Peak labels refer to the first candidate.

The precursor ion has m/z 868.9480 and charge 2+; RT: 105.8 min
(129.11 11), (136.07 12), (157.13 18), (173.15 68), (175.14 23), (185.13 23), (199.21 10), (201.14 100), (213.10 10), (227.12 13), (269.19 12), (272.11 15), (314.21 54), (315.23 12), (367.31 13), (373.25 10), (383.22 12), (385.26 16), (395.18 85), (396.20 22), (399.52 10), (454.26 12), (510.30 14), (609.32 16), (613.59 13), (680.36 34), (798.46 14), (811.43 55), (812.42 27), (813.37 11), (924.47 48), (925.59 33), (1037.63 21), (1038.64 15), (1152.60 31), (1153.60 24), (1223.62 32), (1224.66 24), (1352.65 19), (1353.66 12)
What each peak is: 136.07 imm. Y; 157.13 y1-H2O; 173.15 a2; 175.14 y1; 201.14 b2; 314.21 b3; 367.31 b4-H2O; 385.26 b4; 395.18 y3; 396.20 y3 isotope; 510.30 y4; 609.32 y5; 680.36 y6; 811.43 y7; 812.42 y7 isotope; 924.47 y8; 925.59 y8 isotope; 1037.63 y9; 1038.64 y9 isotope; 1152.60 y10; 1153.60 y10 isotope; 1223.62 y11; 1224.66 y11 isotope; 1352.65 y12; 1353.66 y12 isotope
Peptide call: SLLAEADLIMAVDGYR
Confidence in the match: almost certain
Close rivals: none close
Chemical formula: C76H125N19O25S | Theoretical neutral mass: 1735.8815 Da | Mass error: -0.0 ppm | Share of listed intensity explained: 81% | Backbone bonds with an ion: 13 of 15 | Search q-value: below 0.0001 | Protein's organism: Mycolicibacterium smegmatis | Order taken from the database: S1-L2, G14-Y15

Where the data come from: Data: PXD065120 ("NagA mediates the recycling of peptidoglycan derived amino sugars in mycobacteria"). The material is from Mycolicibacterium smegmatis. Sample details: material: whole cells; medium: Middlebrook 7H9; time: mid-exponential phase (OD600 0.8); genotype: wild type. The digestion used trypsin. Spectra were acquired on Orbitrap Fusion. Expect fragment mass errors of up to 0.5 m/z.